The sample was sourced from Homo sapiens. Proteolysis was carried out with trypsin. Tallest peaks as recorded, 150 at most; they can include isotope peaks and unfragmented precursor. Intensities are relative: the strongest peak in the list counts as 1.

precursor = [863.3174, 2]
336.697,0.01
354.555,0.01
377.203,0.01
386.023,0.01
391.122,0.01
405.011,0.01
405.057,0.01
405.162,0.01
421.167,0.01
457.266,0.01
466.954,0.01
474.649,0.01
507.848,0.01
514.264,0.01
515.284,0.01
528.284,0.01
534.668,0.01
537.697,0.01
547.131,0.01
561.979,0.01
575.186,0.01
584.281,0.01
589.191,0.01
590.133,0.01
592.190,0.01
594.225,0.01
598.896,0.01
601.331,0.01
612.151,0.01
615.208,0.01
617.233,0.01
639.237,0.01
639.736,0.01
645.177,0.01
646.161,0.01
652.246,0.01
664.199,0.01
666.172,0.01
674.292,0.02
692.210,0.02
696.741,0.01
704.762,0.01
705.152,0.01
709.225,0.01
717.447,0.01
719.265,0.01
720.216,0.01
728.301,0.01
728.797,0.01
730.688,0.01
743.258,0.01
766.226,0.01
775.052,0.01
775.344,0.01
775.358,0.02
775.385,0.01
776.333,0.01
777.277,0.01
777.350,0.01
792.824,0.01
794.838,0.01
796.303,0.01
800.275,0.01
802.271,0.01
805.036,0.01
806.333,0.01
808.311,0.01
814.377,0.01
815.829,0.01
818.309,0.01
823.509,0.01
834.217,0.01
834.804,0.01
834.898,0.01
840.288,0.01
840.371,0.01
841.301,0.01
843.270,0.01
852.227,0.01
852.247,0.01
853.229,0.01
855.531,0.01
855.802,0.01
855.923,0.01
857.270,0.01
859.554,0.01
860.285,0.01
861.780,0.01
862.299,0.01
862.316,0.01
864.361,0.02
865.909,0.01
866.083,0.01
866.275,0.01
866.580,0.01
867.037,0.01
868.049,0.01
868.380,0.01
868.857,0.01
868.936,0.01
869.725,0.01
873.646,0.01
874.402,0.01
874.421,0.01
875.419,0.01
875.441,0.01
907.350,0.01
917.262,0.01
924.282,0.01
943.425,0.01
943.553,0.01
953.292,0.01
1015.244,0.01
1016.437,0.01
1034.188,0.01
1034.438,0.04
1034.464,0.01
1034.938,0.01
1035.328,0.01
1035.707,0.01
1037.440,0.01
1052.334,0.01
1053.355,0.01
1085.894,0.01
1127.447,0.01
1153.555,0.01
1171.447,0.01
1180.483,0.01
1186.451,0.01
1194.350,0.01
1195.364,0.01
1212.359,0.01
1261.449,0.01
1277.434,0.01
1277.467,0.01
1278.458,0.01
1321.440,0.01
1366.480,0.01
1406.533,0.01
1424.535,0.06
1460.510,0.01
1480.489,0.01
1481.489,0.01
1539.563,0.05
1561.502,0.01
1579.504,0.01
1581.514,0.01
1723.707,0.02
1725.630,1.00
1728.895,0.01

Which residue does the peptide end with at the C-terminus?
Lysine (K)

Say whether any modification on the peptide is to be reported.
Modified: yes (phosphorylation on Y5, carbamidomethylation on C6 and carbamidomethylation on C9).

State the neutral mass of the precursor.
Computed: 1724.620 Da. Method: (m/z − 1.00728) × 2.

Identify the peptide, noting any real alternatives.
GEDFY(ph)C(cam)VTC(cam)HETK
Posterior probability: 0.99

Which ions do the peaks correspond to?
y3 at 377.203, y4 at 514.264, y9(2+) at 639.237, y9(2+) M+1 at 639.736, y5 at 674.292, y6 at 775.344, b6-H2O at 834.217, y12(2+) at 834.804, b6 at 852.227, b6 M+1 at 853.229, y7 at 874.402, y8-H2O at 1016.437, y8 at 1034.438, b8 at 1052.334, y9 at 1277.467, y10-H2O at 1406.533, y10 at 1424.535, y11 at 1539.563, b12-H2O at 1561.502, parent at 1725.630

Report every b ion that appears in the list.
b6 and b8.